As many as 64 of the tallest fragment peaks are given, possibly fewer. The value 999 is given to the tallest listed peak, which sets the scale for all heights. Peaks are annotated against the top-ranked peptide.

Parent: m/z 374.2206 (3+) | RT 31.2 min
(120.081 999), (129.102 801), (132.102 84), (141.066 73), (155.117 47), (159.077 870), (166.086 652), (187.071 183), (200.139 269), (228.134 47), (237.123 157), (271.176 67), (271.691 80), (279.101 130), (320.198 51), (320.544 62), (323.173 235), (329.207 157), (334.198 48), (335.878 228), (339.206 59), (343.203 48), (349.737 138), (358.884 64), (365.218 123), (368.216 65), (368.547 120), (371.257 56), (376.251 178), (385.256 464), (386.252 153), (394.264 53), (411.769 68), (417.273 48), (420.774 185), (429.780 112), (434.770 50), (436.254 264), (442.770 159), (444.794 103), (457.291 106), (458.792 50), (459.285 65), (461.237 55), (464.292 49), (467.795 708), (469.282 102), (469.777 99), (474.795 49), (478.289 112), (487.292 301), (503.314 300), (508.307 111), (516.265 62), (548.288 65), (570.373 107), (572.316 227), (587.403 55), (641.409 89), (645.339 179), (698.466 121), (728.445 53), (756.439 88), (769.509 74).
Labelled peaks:
y1	166.086
y2	237.123
y3	365.218
y4	436.254
y7²⁺	417.273
y8²⁺	467.795
y9²⁺	503.314
y9³⁺	335.878
b2	187.071
b5	572.316
b6²⁺	343.203
b7	756.439
b8²⁺	442.770
b9²⁺	478.289
y8-H2O²⁺	458.792
y8-NH3²⁺	459.285
b6-H2O²⁺	334.198
b9-H2O²⁺	469.282
b9-NH3²⁺	469.777
a2	159.077
a7	728.445
prec-H2O³⁺	368.216
prec-NH3³⁺	368.547
AK internal	200.139
AKA internal	271.176
TRK internal	386.252
ATRK internal	457.291
F immonium	120.081
Best match: DATRKIAKAF (prob. 0.99)
Mods: none
Organism: Homo sapiens
Observed mass: 1119.640 Da

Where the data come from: Source organism: Homo sapiens. Frag. method: HCD.